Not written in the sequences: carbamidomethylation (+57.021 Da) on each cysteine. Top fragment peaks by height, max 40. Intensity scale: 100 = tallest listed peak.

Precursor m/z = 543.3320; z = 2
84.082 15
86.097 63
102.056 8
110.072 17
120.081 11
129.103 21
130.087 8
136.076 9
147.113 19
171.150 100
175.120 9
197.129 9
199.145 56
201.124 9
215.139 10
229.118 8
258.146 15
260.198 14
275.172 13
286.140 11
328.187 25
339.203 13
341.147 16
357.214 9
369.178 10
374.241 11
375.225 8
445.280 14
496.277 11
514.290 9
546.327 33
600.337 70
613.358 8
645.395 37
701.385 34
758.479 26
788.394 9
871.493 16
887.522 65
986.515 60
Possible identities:
  VVEIVTAVQK - 0.99
Chemical formula: C49H88N12O15 | Error: +0.2 ppm | Share of listed intensity explained: 61% | Observed mass: 1084.649 Da
Peak labels:
m/z 84.08: imm. K-NH3
m/z 86.10: imm. L/I
m/z 102.06: imm. E
m/z 129.10: y1-H2O+
m/z 130.09: y1-NH3+
m/z 147.11: y1+
m/z 171.15: a2+
m/z 199.15: b2+
m/z 201.12: internal VT
m/z 229.12: internal VE
m/z 258.15: y2-NH3+
m/z 275.17: y2+
m/z 328.19: b3+
m/z 357.21: y3-NH3+
m/z 374.24: y3+
m/z 445.28: y4+
m/z 546.33: y5+
m/z 645.40: y6+
m/z 758.48: y7+
m/z 887.52: y8+

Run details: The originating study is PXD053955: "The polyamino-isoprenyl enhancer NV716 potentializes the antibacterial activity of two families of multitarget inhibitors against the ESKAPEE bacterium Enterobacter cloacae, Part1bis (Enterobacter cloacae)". Biological source: Enterobacter cloacae. The sample: strain: ATCC 23355; material: cell lysate; extract: streptavidin enrichment of click-labelled proteins. Proteins were digested with trypsin. Instrument = Q Exactive Plus. Where isotope peaks gave a fragment's charge, it was converted to its singly charged m/z.